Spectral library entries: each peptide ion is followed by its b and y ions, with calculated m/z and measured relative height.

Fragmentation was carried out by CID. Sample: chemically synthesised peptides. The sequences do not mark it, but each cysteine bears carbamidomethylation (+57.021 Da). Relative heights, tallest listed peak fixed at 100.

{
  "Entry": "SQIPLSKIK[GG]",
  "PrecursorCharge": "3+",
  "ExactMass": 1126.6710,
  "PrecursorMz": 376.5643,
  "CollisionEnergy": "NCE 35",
  "mass": [216.098, 261.156, 295.187, 329.182, 351.729, 400.255, 426.235, 434.269, 456.797, 502.335, 520.827, 539.319, 589.367, 702.451, 799.504],
  "h": [49, 7, 3, 16, 38, 72, 12, 2, 100, 3, 1, 3, 17, 4, 1],
  "label": ["b2", "y1", "y4^2", "b3", "y5^2", "y6^2", "b4", "b8^2", "y7^2", "y3", "y8^2", "b5", "y4", "y5", "y6"]
}

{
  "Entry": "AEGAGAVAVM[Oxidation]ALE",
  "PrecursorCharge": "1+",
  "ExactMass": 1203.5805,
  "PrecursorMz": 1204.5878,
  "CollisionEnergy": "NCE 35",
  "mass": [457.204, 479.217, 556.273, 578.285, 627.310, 649.323, 726.378, 748.391, 819.428, 873.413, 876.450, 944.451, 947.487, 1004.508, 1057.535],
  "h": [2, 2, 6, 4, 16, 8, 26, 6, 2, 21, 5, 35, 2, 19, 100],
  "label": ["b6", "y4", "b7", "y5", "b8", "y6", "b9", "y7", "y8", "b10", "y9", "b11", "y10", "y11", "b12"]
}

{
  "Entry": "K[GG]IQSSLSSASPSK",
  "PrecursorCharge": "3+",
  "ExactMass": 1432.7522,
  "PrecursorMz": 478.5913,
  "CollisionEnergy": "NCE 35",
  "mass": [147.113, 166.102, 234.145, 286.164, 288.653, 329.680, 331.198, 332.169, 356.229, 386.222, 388.711, 418.230, 429.738, 432.227, 473.254, 484.288, 489.267, 508.772, 539.772, 552.288, 571.320, 576.299, 596.314, 600.815, 644.331, 658.352, 663.331, 771.436, 776.415, 858.468, 863.447],
  "h": [2, 15, 1, 2, 9, 7, 11, 80, 10, 94, 7, 39, 76, 11, 1, 4, 42, 23, 8, 80, 8, 54, 35, 41, 6, 21, 100, 40, 4, 7, 1],
  "label": ["y1", "y3^2", "y2", "b4^2", "y6^2", "b5^2", "y3", "y7^2", "b2", "b6^2", "y8^2", "y4", "b7^2", "y9^2", "b8^2", "b3", "y5", "b9^2", "y11^2", "b10^2", "b4", "y6", "y12^2", "b11^2", "b12^2", "b5", "y7", "b6", "y8", "b7", "y9"]
}

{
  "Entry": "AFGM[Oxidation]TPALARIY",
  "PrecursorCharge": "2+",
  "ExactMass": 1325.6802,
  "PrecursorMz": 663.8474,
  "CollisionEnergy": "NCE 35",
  "mass": [219.113, 276.134, 402.242, 423.170, 452.766, 522.303, 524.217, 526.284, 554.795, 573.310, 621.270, 628.329, 635.388, 692.307, 706.425, 803.477, 805.391, 904.525, 1051.560, 1108.582],
  "h": [4, 7, 3, 12, 2, 39, 19, 4, 12, 15, 7, 18, 17, 5, 6, 100, 21, 34, 4, 18],
  "label": ["b2", "b3", "y7^2", "b4", "y8^2", "y4", "b5", "y9^2", "y10^2", "b11^2", "b6", "y11^2", "y5", "b7", "y6", "y7", "b8", "y8", "y9", "y10"]
}

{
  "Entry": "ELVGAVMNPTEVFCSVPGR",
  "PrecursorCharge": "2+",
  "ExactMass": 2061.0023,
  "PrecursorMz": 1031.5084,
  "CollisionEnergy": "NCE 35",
  "mass": [329.193, 342.202, 428.262, 470.261, 515.294, 569.329, 624.806, 675.324, 681.827, 700.370, 747.347, 796.882, 814.413, 822.393, 832.400, 860.911, 910.445, 911.466, 921.461, 966.987, 1012.513, 1050.504, 1141.556, 1151.551, 1240.624, 1248.604, 1362.647, 1387.693, 1493.688, 1547.723, 1592.756, 1634.755, 1663.793, 1720.815, 1733.824, 1887.898],
  "h": [26, 2, 5, 6, 7, 10, 3, 15, 7, 10, 3, 4, 13, 28, 3, 5, 10, 17, 100, 3, 4, 10, 20, 3, 10, 61, 40, 6, 26, 8, 9, 3, 1, 2, 20, 4],
  "label": ["y3", "b3", "y4", "b5", "y5", "b6", "y11^2", "y6", "y12^2", "b7", "y13^2", "y14^2", "b8", "y7", "y15^2", "y16^2", "y17^2", "b9", "y8", "y18^2", "b10", "y9", "b11", "y10", "b12", "y11", "y12", "b13", "y13", "b14", "y14", "b15", "y15", "y16", "b16", "b18"]
}

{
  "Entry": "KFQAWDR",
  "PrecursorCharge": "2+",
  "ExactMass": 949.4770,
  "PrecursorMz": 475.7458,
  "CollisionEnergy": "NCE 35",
  "mass": [175.119, 276.171, 290.146, 404.229, 411.698, 547.262, 661.346, 675.321, 776.373, 822.389],
  "h": [15, 8, 4, 3, 5, 25, 2, 49, 24, 100],
  "label": ["y1", "b2", "y2", "b3", "y6^2", "y4", "b5", "y5", "b6", "y6"]
}

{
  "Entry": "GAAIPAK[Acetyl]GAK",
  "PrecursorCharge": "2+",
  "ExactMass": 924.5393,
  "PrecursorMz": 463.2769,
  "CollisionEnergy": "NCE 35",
  "mass": [200.103, 275.171, 307.187, 313.187, 363.729, 399.248, 445.277, 613.367, 651.382, 726.451, 779.441, 797.488],
  "h": [17, 2, 5, 43, 5, 9, 2, 100, 2, 9, 2, 2],
  "label": ["b3", "y3", "y6^2", "b4", "y7^2", "y8^2", "y4", "y6", "b7", "y7", "b9", "y8"]
}

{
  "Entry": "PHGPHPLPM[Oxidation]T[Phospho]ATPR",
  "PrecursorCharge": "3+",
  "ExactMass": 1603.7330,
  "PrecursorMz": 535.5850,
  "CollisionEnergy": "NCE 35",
  "mass": [175.119, 235.119, 263.630, 272.172, 292.140, 312.156, 313.139, 368.698, 373.219, 386.657, 417.224, 435.183, 444.257, 490.742, 491.725, 526.252, 540.251, 581.249, 608.781, 616.768, 623.305, 625.271, 657.307, 667.292, 685.818, 715.818, 736.389, 754.347, 772.306, 869.359],
  "h": [24, 24, 2, 24, 7, 12, 7, 37, 12, 54, 7, 100, 24, 12, 39, 85, 7, 5, 12, 5, 2, 7, 7, 15, 81, 73, 61, 10, 7, 41],
  "label": ["y1", "b2", "b5^2", "y2", "b3", "b6^2", "y5^2", "b7^2", "y3", "y6^2", "b8^2", "y7^2", "y4", "b9^2", "y8^2", "b5", "y9^2", "b10^2", "y10^2", "b11^2", "b6", "y5", "y11^2", "b12^2", "y12^2", "b13^2", "b7", "y13^2", "y6", "y7"]
}

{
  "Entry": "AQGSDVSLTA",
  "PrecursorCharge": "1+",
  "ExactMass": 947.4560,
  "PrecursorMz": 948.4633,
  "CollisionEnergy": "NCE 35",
  "mass": [459.183, 490.287, 558.252, 605.314, 645.284, 692.346, 749.368, 758.368, 859.416, 877.426],
  "h": [9, 3, 30, 3, 19, 2, 11, 100, 83, 4],
  "label": ["b5", "y5", "b6", "y6", "b7", "y7", "y8", "b8", "b9", "y9"]
}

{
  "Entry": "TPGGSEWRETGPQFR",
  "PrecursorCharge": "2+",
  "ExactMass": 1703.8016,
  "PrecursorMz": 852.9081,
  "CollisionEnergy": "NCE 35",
  "mass": [313.151, 322.187, 529.225, 547.299, 588.799, 604.320, 628.289, 653.320, 692.318, 696.836, 705.368, 715.305, 725.347, 753.858, 765.852, 802.384, 834.410, 871.406, 990.512, 1000.448, 1101.496, 1158.517, 1176.591, 1383.629, 1530.697],
  "h": [1, 2, 2, 7, 40, 10, 2, 3, 5, 3, 21, 4, 10, 100, 8, 9, 9, 3, 1, 10, 4, 5, 5, 2, 4],
  "label": ["b4", "y2", "b6", "y4", "y9^2", "y5", "b12^2", "y10^2", "b13^2", "y11^2", "y6", "b7", "y12^2", "y13^2", "b14^2", "y14^2", "y7", "b8", "y8", "b9", "b10", "b11", "y9", "b13", "b14"]
}

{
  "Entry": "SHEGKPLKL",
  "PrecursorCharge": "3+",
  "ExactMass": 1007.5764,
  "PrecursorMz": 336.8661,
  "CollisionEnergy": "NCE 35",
  "mass": [132.102, 225.098, 235.670, 260.197, 270.132, 299.718, 318.659, 328.229, 354.141, 373.281, 375.201, 392.750, 411.162, 439.248, 461.279, 470.334, 539.257],
  "h": [10, 53, 100, 10, 47, 10, 12, 53, 37, 8, 7, 28, 28, 63, 17, 78, 17],
  "label": ["y1", "b2", "y4^2", "y2", "b5^2", "y5^2", "b6^2", "y6^2", "b3", "y3", "b7^2", "y7^2", "b4", "b8^2", "y8^2", "y4", "b5"]
}

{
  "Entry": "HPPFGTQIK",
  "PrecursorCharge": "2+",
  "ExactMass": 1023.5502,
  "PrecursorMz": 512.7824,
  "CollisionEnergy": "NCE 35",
  "mass": [235.119, 395.727, 444.253, 693.393, 765.368, 790.446, 878.452, 887.499],
  "h": [8, 1, 100, 1, 1, 12, 2, 9],
  "label": ["b2", "y7^2", "y8^2", "y6", "b7", "y7", "b8", "y8"]
}